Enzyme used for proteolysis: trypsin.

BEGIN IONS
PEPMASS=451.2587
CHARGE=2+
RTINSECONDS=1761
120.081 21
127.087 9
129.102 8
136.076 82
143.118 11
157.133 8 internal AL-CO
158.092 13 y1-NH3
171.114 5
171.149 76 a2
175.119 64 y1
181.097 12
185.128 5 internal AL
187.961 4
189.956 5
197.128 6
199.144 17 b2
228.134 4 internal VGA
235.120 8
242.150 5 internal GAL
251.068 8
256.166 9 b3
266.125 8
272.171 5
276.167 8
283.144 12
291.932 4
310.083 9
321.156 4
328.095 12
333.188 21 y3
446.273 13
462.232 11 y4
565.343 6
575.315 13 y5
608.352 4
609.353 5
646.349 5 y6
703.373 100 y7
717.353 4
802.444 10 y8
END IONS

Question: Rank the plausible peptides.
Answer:
1. VVGALEASR (prob. 0.99)

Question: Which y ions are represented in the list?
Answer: y1, y3, y4, y5, y6, y7 and y8.

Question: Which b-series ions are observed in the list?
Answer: b2 and b3.

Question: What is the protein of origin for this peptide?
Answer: Uncharacterized protein (PTSG_04857, F2U9W7, Salpingoeca rosetta), residues 254 to 262.

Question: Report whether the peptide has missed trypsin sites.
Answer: Missed cleavages: none.